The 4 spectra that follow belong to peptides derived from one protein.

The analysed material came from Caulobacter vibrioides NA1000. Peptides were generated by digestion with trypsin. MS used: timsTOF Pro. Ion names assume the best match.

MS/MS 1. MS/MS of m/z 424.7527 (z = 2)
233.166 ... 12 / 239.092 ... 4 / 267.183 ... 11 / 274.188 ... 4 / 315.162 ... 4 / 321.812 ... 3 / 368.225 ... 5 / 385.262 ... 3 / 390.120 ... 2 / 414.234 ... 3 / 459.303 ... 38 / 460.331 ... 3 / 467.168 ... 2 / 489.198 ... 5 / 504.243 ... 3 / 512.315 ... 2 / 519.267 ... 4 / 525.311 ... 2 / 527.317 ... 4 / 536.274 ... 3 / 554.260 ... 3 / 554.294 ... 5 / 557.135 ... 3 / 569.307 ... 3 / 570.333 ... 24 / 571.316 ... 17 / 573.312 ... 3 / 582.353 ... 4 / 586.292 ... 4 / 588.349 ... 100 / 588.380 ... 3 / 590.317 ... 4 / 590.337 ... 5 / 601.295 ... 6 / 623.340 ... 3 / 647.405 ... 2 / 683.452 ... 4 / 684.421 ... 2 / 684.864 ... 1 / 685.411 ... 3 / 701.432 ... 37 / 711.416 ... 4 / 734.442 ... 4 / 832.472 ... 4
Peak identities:
a2: 233.166
y2: 274.188
y3-NH3: 385.262
internal EGKV: 414.234
y4: 459.303
y5-H2O: 570.333
y5-NH3: 571.316
y5: 588.349
y6: 701.432
Proposed peptide: FLEGKVR
Assignment confidence: confident, 98%

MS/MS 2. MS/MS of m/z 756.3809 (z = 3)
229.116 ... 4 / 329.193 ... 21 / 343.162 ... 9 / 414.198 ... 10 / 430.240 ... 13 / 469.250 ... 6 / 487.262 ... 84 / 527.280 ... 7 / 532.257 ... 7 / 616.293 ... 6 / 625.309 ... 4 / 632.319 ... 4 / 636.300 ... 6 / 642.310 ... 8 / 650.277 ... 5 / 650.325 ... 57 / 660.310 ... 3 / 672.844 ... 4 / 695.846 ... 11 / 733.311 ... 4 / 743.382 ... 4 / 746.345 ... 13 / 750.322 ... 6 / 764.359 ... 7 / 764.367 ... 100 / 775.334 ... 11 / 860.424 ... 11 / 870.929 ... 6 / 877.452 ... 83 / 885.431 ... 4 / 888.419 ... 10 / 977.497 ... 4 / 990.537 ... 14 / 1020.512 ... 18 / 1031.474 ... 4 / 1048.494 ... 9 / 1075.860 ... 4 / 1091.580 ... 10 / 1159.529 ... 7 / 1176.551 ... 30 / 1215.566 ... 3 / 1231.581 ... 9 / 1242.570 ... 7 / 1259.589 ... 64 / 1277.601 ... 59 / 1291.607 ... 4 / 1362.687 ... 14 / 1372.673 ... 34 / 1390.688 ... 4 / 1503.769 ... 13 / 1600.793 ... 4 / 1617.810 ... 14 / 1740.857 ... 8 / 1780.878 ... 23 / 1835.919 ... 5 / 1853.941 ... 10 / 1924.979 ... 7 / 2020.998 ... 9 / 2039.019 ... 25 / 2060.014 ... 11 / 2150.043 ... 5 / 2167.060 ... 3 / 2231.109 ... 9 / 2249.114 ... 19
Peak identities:
b2: 229.116
y3: 329.193
b3: 343.162
b4: 414.198
y4: 430.240
y5-H2O: 469.250
y5: 487.262
b5: 527.280
y6-H2O: 632.319
b6: 642.310
y6: 650.325
b12++: 695.846
b13-H2O++: 743.382
y7: 764.367
y8-NH3: 860.424
y15++: 870.929
y8: 877.452
b8: 885.431
y9: 990.537
b9-NH3: 1031.474
b9: 1048.494
y10: 1091.580
b10-NH3: 1159.529
b10: 1176.551
b11-H2O: 1259.589
b11: 1277.601
a12: 1362.687
b12-H2O: 1372.673
b12: 1390.688
b13: 1503.769
b14-NH3: 1600.793
b14: 1617.810
y15: 1740.857
b15: 1780.878
y16-H2O: 1835.919
y16: 1853.941
y17: 1924.979
y18-H2O: 2020.998
y18: 2039.019
y19-H2O: 2150.043
Proposed peptide: VENALDKDYQTILNYGTPGR
Assignment confidence: confident, 99%

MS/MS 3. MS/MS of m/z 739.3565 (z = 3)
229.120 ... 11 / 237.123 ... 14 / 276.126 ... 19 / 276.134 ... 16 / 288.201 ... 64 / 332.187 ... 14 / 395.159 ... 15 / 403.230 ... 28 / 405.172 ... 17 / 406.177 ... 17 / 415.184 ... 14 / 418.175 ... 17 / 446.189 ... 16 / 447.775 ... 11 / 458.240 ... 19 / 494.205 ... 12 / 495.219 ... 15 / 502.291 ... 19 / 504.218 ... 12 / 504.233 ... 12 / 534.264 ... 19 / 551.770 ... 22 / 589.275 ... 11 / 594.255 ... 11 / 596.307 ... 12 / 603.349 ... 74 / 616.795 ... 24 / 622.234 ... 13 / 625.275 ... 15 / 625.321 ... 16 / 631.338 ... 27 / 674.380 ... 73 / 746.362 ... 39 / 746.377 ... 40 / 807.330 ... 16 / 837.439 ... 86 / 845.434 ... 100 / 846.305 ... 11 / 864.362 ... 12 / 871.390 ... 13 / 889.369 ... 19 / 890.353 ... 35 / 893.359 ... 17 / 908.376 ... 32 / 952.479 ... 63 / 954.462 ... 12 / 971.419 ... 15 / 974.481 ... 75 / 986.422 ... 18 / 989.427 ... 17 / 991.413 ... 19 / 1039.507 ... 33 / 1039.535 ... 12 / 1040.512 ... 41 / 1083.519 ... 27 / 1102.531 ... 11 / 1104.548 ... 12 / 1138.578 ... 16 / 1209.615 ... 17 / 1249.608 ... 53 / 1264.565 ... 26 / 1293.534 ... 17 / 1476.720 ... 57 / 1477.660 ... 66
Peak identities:
a2: 237.123
y2: 288.201
y3: 403.230
y4: 502.291
y11-H2O++: 596.307
y5: 603.349
y6: 674.380
b7: 807.330
y7: 837.439
b8-H2O: 890.353
b8: 908.376
y8: 952.479
b9-H2O: 989.427
y9: 1039.507
y9 13C: 1040.512
y10: 1138.578
y11: 1209.615
b12: 1264.565
Proposed peptide: TYNNEANTVAVSDYATVDLR
Assignment confidence: confident, 99%
Likely co-fragmented peptide: EVFQEVDDALGQK (2+, m/z 739.36): b2 229.120, y6 631.338, y8 845.434, y9 974.481, y11 1249.608

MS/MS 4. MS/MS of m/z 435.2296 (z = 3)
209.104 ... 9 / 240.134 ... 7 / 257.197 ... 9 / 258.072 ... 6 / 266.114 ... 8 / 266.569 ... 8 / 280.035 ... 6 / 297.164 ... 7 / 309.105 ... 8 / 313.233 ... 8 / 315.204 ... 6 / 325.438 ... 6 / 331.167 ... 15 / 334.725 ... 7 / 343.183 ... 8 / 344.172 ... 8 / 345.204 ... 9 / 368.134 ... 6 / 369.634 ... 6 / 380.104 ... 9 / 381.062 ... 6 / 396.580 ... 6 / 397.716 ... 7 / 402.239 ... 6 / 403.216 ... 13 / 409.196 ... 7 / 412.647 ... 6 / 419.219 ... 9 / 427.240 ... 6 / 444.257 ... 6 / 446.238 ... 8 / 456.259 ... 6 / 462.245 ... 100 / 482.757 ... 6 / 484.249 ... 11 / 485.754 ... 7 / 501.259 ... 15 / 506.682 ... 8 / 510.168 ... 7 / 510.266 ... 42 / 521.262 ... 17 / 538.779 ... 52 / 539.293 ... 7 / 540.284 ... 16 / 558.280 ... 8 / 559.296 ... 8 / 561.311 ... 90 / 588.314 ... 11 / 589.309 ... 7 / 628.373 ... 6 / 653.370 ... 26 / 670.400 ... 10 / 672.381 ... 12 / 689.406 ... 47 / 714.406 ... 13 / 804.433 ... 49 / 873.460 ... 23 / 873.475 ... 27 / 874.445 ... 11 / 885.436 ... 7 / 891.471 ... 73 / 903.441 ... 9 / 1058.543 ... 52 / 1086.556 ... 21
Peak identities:
y2-NH3: 344.172
y5++: 345.204
y7++: 446.238
y3: 462.245
y9-H2O++: 501.259
y9++: 510.266
y10++: 538.779
y4: 561.311
y11++: 588.314
y5-NH3: 672.381
y5: 689.406
y6: 804.433
y7-H2O: 873.460
y7-NH3: 874.445
y7: 891.471
y10-H2O: 1058.543
Proposed peptide: GAVGGASDKVTWR
Assignment confidence: confident, 99%

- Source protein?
  Vitamin B12 receptor (CCNA_01826, A0A0H3C7I0).

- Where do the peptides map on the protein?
  GAVGGASDKVTWR (193-205), FLEGKVR (464-470), TYNNEANTVAVSDYATVDLR (587-606), VENALDKDYQTILNYGTPGR (621-640).

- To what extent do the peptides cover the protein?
  They cover 60 of 650 residues (9%).